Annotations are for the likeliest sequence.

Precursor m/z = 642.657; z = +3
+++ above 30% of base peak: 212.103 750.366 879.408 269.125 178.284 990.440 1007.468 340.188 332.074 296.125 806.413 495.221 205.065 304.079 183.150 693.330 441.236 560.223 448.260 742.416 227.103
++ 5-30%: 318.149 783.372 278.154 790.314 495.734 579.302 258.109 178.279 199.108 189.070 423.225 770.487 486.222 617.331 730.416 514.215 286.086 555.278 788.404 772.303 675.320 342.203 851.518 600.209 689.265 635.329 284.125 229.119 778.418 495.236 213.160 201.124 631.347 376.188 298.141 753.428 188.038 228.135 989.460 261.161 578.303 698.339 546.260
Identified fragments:
278.154: y2 +MK
448.260: y4 +GL
579.302: y5 +M
750.366: y7 +GN
879.408: y8 +E
1007.468: y9 +Q
205.065: b2 +GM[Oxidation]
318.149: b3 +L
578.303: b5 +FL
693.330: b6 +D
806.413: b7 +L
989.460: y9-H2O
990.440: y9-NH3
495.236: y9-H2O++
675.320: b6-H2O
742.416: b7-CH4SO
788.404: b7-H2O
778.418: a7
342.203: internal LDL
376.188: internal FLD
Plausible peptides:
  GM[Oxidation]LFLDLIQEGNMGLMK	0.99
Modifications: oxidation on M2
Calculated monoisotopic mass: 1924.9461 Da
Intensity explained: 37%
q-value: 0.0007
Precursor neutral mass: 1924.949 Da

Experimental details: Experimental condition: organism: Bacillus subtilis; material: purified RNA polymerase complex; genotype: RNAP from helD and rpoE (delta) deletion strain; treatment: HelD added; extract: SEC-enriched crosslinked peptides; fraction: SEC fraction 6. Proteins were proteolysed with trypsin. The data come from Orbitrap Fusion Lumos.